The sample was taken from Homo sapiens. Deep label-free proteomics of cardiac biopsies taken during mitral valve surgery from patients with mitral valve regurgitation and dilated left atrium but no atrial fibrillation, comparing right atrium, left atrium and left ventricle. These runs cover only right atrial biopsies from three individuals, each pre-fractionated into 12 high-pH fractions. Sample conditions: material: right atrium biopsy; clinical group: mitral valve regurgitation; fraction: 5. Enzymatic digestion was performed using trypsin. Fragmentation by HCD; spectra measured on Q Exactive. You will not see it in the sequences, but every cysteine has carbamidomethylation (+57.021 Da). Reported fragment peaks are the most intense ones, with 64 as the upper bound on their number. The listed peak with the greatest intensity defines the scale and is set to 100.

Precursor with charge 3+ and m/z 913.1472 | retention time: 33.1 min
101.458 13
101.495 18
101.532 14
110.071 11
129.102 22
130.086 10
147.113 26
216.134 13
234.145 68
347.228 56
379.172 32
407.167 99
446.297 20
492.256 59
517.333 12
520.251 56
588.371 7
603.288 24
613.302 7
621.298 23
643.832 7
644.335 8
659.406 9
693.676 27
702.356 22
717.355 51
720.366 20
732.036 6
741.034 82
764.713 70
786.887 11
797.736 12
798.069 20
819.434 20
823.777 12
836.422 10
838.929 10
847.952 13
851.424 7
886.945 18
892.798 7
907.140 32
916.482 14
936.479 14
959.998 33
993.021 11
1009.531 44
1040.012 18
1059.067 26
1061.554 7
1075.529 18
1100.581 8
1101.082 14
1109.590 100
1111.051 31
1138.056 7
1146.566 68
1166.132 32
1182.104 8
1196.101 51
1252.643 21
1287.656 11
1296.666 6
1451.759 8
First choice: [Gln->pyro-Glu]-QGTHITVVSHSRPVGHCLEAAAVLSK (confidence 0.99)
Theoretical neutral mass: 2736.4130 Da
Precursor error: +2.5 ppm
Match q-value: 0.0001
Protein: Pyruvate dehydrogenase E1 component subunit beta, mitochondrial (PDHB, P11177)
Location: 233-258
Protein's organism: Homo sapiens
Fragment matches: 110.071 immonium H, 129.102 y1-H2O, 130.086 y1-NH3, 147.113 y1, 216.134 y2-H2O, 234.145 y2, 347.228 y3, 379.172 a4, 407.167 b4, 446.297 y4, 492.256 a5, 517.333 y5, 520.251 b5, 588.371 y6, 603.288 b6-H2O, 621.298 b6, 643.832 b12++, 644.335 b12++ isotope, 659.406 y7, 702.356 b7-H2O, 720.366 b7, 819.434 b8, 838.929 b16++, 847.952 y16++, 907.140 precursor-H2O+++, 916.482 y17++, 959.998 y18++, 1009.531 y19++, 1040.012 b19++, 1059.067 y20++, 1075.529 b20++, 1100.581 y21-H2O++, 1101.082 y21-NH3++, 1109.590 y21++, 1111.051 b21++, 1138.056 b22-NH3++, 1146.566 b22++, 1166.132 y22++, 1196.101 b23++, 1252.643 b24++, 1287.656 b25-NH3++, 1451.759 y14